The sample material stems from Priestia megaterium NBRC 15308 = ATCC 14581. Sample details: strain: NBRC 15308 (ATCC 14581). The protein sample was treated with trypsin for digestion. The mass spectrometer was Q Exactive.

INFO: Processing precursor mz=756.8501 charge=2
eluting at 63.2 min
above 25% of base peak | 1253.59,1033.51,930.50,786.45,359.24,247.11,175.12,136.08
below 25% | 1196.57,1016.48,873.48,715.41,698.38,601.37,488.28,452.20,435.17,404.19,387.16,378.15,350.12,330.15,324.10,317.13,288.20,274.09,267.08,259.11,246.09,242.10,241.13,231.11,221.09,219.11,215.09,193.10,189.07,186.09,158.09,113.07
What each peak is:
m/z 175.12: y1
m/z 288.20: y2
m/z 359.24: y3
m/z 488.28: y4
m/z 601.37: y5
m/z 715.41: y6
m/z 786.45: y7
m/z 873.48: y8
m/z 930.50: y9
m/z 1033.51: y10
m/z 1196.57: y11
m/z 1253.59: y12
m/z 317.13: b4
m/z 158.09: y1-NH3
m/z 1016.48: y10-NH3
m/z 242.10: b3-H2O
m/z 186.09: int. AN
m/z 189.07: int. GM
m/z 193.10: int. GY-CO
m/z 221.09: int. GY
m/z 246.09: int. GMG
m/z 267.08: int. YC
m/z 324.10: int. GYC
m/z 136.08: Imm-Y
ID: AGMGYCGSANLEALR
Posterior probability: 99%
Elemental formula: C62H101N19O21S2
Theoretical neutral mass: 1511.6861 Da
Precursor mass error: -0.3 ppm
Matched intensity: 77%
Measured neutral mass: 1511.686 Da
Order taken from the database: A1-M3